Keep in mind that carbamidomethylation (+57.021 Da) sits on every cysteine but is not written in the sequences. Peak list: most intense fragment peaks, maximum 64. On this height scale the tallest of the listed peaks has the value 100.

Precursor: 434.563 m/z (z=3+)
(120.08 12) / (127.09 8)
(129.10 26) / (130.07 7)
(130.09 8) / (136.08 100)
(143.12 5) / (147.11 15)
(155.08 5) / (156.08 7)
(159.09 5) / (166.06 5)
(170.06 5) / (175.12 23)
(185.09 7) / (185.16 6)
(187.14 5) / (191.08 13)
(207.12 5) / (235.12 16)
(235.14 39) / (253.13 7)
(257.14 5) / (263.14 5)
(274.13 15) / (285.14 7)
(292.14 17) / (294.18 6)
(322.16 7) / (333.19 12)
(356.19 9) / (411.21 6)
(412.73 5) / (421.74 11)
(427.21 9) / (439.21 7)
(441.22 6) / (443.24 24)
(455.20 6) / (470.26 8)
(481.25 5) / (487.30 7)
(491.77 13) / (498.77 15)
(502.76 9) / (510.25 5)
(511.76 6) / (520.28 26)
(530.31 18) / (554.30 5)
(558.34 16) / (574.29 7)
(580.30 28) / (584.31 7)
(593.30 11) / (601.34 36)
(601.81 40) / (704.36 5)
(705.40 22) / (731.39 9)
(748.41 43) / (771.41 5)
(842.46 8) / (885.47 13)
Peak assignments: 175.12 y1, 530.31 y4, 601.34 y5, 748.41 y6, 885.47 y7, 443.24 y7^2, 491.77 y8^2, 520.28 y9^2, 601.81 y10^2, 263.14 b2, 257.14 y4-NH3^2, 584.31 y5-NH3, 731.39 y6-NH3, 511.76 y9-NH3^2, 593.30 y10-NH3^2, 235.14 a2, 127.09 internal-GP-CO, 155.08 internal-GP, 185.09 internal-SP, 207.12 internal-PH-CO, 235.12 internal-PH, 285.14 internal-HF, 292.14 internal-GPH, 356.19 internal-SPK[Carbamyl], 439.21 internal-GPHF, 455.20 internal-YGPH, 120.08 Imm-F, 136.08 Imm-Y
What it could be:
#1 VYGPHFASPK[Carbamyl]R | 70%
Observed mass: 1300.667 Da

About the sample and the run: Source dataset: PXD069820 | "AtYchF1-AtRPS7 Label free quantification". The sample is from Arabidopsis thaliana. Conditions of this sample: material: whole seedlings; time: 11 days old. Peptides were generated by digestion with trypsin. The peptide ions were fragmented by HCD; the mass spectrometer was Orbitrap Fusion Lumos.